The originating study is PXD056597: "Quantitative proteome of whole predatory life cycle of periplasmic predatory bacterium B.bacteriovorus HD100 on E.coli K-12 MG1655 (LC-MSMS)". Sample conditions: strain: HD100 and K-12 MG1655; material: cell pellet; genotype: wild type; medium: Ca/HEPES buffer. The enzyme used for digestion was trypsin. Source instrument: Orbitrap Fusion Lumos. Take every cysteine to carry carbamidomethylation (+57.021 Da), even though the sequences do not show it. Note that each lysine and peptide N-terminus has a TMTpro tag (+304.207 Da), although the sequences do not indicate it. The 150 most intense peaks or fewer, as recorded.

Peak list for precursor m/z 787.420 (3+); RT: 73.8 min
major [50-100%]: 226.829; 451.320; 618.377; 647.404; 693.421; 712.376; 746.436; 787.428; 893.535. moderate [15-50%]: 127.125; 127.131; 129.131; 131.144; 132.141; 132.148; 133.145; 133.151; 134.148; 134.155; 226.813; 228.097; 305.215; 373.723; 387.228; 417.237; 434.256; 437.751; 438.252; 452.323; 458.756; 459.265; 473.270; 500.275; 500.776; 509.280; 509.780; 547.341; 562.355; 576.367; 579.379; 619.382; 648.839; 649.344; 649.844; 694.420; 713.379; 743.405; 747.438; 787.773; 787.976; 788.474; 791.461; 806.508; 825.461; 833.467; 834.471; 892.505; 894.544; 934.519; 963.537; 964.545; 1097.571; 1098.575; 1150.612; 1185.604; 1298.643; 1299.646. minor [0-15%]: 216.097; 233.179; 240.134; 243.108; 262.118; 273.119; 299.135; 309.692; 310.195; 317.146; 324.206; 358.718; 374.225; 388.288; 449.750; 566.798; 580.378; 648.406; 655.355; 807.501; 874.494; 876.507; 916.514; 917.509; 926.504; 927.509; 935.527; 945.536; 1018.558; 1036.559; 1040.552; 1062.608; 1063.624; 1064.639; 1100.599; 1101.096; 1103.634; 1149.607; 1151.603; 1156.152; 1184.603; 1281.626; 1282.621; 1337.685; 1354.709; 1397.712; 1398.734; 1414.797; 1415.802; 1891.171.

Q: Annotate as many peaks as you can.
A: y5 655.355 | y6 712.376 | y7 825.461 | y8 926.504 | y9 1040.552 | y10 1097.571 | y11 1184.603 | y12 1298.643 | y13 1397.712 | b3 576.367 | b4 647.404 | b6 791.461 | b7 892.505 | b8 963.537 | b9 1062.608 | y12-NH3 1281.626 | b7-H2O 874.494 | b8-H2O 945.536 | internal-ASG 216.097 | internal-GNT 273.119 | internal-ASGT 317.146 | tag ion 305.215 | reporter 127.125 | reporter 127.131 | reporter 129.131 | reporter 131.144 | reporter 132.141 | reporter 132.148 | reporter 133.145 | reporter 133.151 | reporter 134.148 | reporter 134.155 | b4 M+1 648.406 | y6 M+1 713.379 | y8 M+1 927.509 | b8 M+1 964.545 | y10 M+1 1098.575 | y11 M+1 1185.604 | y12-NH3 M+1 1282.621 | y12 M+1 1299.646

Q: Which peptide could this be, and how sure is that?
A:
* GTIASGTAVNSGNTIGGLYFR (prob. 99%)
Probable second peptide in the scan: ELAQSTTNFGISLNQK, 3+, precursor 787.11. Ions: y1 451.320 | b2 547.341 | y2 579.379 | b3 618.377 | y3 693.421 | b4 746.436 | y4 806.508 | b5 833.467 | y5 893.535 | b6 934.519 | b8 1149.607